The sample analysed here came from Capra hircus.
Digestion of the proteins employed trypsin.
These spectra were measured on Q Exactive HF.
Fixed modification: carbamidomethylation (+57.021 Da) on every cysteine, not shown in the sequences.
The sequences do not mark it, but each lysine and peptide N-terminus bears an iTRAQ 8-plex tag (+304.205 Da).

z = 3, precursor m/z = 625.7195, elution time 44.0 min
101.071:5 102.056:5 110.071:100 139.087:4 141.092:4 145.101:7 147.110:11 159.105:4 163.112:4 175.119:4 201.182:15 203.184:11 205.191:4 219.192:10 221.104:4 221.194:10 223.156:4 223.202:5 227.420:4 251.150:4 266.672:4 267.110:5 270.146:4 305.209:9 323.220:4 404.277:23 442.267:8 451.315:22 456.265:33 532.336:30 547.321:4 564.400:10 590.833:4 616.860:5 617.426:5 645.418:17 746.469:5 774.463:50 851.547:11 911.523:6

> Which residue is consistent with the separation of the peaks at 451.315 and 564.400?
The spacing comes out at 113.085. That corresponds to leucine or isoleucine (L/I), residue mass 113.084.

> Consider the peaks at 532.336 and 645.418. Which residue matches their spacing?
The gap amounts to 113.082; the matching residue is leucine or isoleucine (L/I) at residue mass 113.084.

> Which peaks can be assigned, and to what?
451.315 (y1), 564.400 (y2), 851.547 (y5), 404.277 (b1), 532.336 (b2), 645.418 (b3), 774.463 (b4), 911.523 (b5), 456.265 (b5 2+), 547.321 (b7-H2O 2+), 590.833 (b8-H2O 2+), 617.426 (a3), 746.469 (a4), 223.156 (int. HI-CO), 251.150 (int. HI), 267.110 (int. EH), 101.071 (imm. Q), 102.056 (imm. E), 110.071 (imm. H), 305.209 (tag ion)

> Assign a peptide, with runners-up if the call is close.
#1 VQIEHISSLIK: 99%

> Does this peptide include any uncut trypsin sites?
Missed cleavages: none.